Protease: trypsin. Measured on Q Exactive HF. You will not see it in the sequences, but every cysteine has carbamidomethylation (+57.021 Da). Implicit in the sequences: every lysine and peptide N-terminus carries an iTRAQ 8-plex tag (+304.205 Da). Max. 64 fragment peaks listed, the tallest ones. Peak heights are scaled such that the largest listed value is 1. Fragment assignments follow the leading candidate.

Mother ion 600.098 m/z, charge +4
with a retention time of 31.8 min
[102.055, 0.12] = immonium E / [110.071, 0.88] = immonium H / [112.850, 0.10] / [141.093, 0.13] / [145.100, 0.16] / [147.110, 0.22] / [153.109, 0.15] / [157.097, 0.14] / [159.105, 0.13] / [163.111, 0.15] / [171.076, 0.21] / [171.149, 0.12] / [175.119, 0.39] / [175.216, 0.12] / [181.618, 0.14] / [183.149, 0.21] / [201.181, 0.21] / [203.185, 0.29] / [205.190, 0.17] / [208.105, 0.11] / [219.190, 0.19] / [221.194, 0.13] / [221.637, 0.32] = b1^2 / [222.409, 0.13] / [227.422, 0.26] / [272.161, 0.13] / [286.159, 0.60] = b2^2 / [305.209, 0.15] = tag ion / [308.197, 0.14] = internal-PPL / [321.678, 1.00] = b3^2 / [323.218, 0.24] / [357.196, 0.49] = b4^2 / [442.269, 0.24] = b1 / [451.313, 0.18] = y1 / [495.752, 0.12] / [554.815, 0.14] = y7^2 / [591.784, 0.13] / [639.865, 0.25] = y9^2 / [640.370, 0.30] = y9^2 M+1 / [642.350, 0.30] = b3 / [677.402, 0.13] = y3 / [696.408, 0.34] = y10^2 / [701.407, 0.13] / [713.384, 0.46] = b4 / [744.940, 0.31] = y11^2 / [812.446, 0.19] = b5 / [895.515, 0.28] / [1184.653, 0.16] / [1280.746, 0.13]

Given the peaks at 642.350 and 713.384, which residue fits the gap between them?
The distance between the peaks is 71.034, which fits the residue mass of alanine (A), 71.037.

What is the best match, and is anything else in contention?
{"HEAAVPPLAVSSTRPEK": "99%"}